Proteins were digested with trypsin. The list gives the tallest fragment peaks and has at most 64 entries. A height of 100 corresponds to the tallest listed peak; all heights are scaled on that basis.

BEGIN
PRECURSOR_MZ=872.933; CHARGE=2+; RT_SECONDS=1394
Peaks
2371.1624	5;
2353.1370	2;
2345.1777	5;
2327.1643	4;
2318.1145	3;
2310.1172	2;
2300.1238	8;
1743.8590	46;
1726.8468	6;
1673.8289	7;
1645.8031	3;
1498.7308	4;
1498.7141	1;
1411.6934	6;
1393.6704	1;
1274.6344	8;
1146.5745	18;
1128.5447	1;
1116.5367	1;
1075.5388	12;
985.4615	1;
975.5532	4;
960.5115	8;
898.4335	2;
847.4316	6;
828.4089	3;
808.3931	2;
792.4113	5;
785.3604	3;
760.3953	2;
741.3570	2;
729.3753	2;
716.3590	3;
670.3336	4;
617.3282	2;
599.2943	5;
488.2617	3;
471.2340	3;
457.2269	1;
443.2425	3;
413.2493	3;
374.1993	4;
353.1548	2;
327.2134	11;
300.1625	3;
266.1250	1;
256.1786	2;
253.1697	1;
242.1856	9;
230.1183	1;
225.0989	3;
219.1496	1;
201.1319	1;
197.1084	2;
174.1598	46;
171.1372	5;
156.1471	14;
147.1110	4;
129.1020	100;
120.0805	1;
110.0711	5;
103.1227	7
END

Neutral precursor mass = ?
Taking the proton mass 1.00728 off the m/z and then multiplying by 2 gives 1743.851 Da.

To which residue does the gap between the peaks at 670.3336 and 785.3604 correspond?
The residue mass of aspartate (D) is 115.0269, which matches the gap of 115.0268.

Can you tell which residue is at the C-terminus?
R, that is, arginine.

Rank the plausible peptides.
VFSHQADLSGITDQAR
Estimated confidence: near certain

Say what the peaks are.
m/z 110.0711: H immonium
m/z 120.0805: F immonium
m/z 219.1496: a2+
m/z 353.1548: SHQ internal
m/z 443.2425: a4+
m/z 471.2340: b4+
m/z 599.2943: b5+
m/z 670.3336: b6+
m/z 741.3570: b14-H2O++
m/z 760.3953: y7+
m/z 785.3604: b7+
m/z 847.4316: y8+
m/z 898.4335: b8+
m/z 960.5115: y9+
m/z 985.4615: b9+
m/z 1075.5388: y10+
m/z 1146.5745: y11+
m/z 1274.6344: y12+
m/z 1393.6704: y13-H2O+
m/z 1411.6934: y13+
m/z 1498.7308: y14+
m/z 1645.8031: y15+

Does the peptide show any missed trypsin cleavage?
No missed sites.

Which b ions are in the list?
b4, b5, b6, b7, b8 and b9.

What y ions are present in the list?
y7, y8, y9, y10, y11, y12, y13, y14 and y15.